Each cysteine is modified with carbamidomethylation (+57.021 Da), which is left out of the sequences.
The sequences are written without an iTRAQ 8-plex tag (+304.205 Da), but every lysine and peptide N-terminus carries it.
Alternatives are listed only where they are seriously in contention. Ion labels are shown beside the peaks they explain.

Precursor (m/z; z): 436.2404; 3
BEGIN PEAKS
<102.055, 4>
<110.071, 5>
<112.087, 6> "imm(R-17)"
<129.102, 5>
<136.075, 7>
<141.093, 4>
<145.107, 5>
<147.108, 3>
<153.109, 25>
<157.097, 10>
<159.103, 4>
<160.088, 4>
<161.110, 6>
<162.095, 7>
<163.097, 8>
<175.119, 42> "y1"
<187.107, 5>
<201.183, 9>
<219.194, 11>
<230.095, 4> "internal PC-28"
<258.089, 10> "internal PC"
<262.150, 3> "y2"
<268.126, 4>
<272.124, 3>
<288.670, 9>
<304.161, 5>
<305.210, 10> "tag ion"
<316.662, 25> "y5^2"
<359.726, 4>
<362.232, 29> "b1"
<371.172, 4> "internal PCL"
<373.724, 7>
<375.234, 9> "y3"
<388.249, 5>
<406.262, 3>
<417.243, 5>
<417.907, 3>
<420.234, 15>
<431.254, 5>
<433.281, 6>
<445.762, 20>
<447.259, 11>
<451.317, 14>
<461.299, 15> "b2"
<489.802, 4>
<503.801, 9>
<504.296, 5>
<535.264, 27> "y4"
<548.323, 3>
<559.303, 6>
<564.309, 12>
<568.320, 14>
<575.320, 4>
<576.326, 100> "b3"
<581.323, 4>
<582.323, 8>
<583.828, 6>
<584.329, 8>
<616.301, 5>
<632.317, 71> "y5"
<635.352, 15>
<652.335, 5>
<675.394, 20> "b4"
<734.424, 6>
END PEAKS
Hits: {"GVDVPCLSR": "confident"}
Chemical formula: C48[13C]7H95N16[15N]O17S
Calculated monoisotopic mass: 1305.7018 Da
Mass error: -1.8 ppm
Protein: H(+)-transporting two-sector ATPase (PTTT1_LOCUS9686, A0A8J9X105)
Residues: 1-9
Organism: Phaeodactylum tricornutum
Precursor neutral mass: 1305.699 Da

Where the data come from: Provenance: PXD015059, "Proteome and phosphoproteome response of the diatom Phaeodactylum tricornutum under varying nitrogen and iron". Species sampled: Phaeodactylum tricornutum. The sample: material: cells. The protease used was trypsin. Data were collected on LTQ Orbitrap Velos.